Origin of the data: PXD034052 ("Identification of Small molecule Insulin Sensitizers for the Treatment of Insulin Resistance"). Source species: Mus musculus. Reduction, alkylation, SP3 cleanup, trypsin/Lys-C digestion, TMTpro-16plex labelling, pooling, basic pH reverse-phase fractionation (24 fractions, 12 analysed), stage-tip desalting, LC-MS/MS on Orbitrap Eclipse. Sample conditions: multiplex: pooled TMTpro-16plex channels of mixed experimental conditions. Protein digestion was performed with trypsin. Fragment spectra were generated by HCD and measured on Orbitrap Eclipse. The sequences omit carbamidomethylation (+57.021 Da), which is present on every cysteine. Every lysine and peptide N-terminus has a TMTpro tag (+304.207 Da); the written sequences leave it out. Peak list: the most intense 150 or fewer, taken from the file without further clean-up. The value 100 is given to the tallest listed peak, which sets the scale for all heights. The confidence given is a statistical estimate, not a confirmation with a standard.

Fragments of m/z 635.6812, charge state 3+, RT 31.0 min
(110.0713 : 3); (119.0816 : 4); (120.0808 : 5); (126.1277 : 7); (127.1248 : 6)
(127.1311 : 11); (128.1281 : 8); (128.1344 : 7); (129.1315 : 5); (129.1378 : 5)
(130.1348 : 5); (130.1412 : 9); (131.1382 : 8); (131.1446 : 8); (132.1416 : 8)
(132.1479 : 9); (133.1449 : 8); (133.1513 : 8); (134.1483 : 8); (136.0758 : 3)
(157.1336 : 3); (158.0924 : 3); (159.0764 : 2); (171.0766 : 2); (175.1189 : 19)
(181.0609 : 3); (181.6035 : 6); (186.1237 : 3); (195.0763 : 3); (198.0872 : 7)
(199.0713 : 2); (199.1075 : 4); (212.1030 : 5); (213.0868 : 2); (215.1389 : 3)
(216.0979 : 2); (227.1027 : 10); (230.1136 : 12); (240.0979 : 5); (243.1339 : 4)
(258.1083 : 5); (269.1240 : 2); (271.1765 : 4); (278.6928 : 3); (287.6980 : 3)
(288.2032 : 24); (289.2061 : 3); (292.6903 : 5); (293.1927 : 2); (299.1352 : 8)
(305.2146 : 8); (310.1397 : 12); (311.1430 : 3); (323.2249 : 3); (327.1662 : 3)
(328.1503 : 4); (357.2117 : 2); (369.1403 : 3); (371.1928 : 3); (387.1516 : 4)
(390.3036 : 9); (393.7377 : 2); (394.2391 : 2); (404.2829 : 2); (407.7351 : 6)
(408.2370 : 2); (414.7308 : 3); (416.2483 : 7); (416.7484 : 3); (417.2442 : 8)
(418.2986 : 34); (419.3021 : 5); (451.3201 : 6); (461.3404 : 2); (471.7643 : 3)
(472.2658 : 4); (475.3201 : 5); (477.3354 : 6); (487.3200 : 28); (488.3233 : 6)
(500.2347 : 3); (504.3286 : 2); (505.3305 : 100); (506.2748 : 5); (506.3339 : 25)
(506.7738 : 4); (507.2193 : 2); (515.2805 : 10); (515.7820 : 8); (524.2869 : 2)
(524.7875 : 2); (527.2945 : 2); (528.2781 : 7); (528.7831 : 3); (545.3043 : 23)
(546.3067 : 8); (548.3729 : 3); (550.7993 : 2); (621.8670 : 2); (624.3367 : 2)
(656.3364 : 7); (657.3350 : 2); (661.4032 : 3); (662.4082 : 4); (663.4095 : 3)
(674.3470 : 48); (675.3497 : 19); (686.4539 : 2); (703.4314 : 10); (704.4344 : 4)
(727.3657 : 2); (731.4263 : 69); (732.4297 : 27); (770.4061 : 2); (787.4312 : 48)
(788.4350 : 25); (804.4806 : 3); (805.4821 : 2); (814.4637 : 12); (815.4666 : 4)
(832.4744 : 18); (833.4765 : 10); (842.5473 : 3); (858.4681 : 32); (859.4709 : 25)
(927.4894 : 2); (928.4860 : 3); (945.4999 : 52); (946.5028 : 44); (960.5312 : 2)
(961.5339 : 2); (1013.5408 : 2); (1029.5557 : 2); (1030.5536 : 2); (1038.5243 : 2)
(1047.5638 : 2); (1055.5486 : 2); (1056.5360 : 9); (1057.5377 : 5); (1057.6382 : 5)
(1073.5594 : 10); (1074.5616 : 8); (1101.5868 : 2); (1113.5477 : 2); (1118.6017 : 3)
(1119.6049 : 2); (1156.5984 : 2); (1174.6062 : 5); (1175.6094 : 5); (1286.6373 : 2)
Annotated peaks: 175.12 is y1, 288.20 is y2, 417.24 is y3, 545.30 is y4, 674.35 is y5, 787.43 is y6, 858.47 is y7, 945.50 is y8, 1073.56 is y9, 1174.61 is y10, 418.30 is b1, 505.33 is b2, 731.43 is b4, 832.47 is b5, 960.53 is b6, 1047.56 is b7, 1118.60 is b8, 158.09 is y1-NH3, 271.18 is y2-NH3, 527.29 is y4-H2O, 528.28 is y4-NH3, 656.34 is y5-H2O, 770.41 is y6-NH3, 927.49 is y8-H2O, 1055.55 is y9-H2O, 1056.54 is y9-NH3, 1156.60 is y10-H2O, 487.32 is b2-H2O, 814.46 is b5-H2O, 1029.56 is b7-H2O, 390.30 is a1, 477.34 is a2, 703.43 is a4, 804.48 is a5, 159.08 is SA internal, 198.09 is QS-H2O internal, 199.11 is PE-CO internal, 212.10 is TQ-H2O internal, 215.14 is IE-CO internal, 216.10 is QS internal, 227.10 is PE internal, 230.11 is TQ internal, 240.10 is EQ-H2O internal, 243.13 is IE internal, 258.11 is EQ internal, 310.14 is PET-H2O internal, 328.15 is PET internal, 369.14 is EQE-H2O internal, 371.19 is IEQ internal, 387.15 is EQE internal, 500.23 is IEQE internal, 305.21 is intact tag, 126.13 is tag reporter, 127.12 is tag reporter, 127.13 is tag reporter, 128.13 is tag reporter, 128.13 is tag reporter, 129.13 is tag reporter, 129.14 is tag reporter, 130.13 is tag reporter, 130.14 is tag reporter, 131.14 is tag reporter, 131.14 is tag reporter, 132.14 is tag reporter, 132.15 is tag reporter, 133.14 is tag reporter, 133.15 is tag reporter, 134.15 is tag reporter, 289.21 is y2 13C, 311.14 is PET-H2O internal 13C, 419.30 is b1 13C, 488.32 is b2-H2O 13C, 506.33 is b2 13C, 546.31 is y4 13C, 657.34 is y5-H2O 13C, 675.35 is y5 13C, 704.43 is a4 13C, 732.43 is b4 13C, 788.44 is y6 13C, 805.48 is a5 13C, 815.47 is b5-H2O 13C, 833.48 is b5 13C, 859.47 is y7 13C, 946.50 is y8 13C, 961.53 is b6 13C, 1030.55 is b7-H2O 13C, 1057.54 is y9-NH3 13C, 1074.56 is y9 13C, 1119.60 is b8 13C, 1175.61 is y10 13C
Putative peptide: LSPETQSAIEQEIR, probability 0.99
Molecular formula: C75[13C]7H138N20[15N]2O29
Matched intensity: 84%
Cleavages seen: 12 of 13
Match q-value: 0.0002
From protein: ATP-dependent zinc metalloprotease YME1L1 (Yme1l1, O88967)
Residues: 651-664
Organism: Mus musculus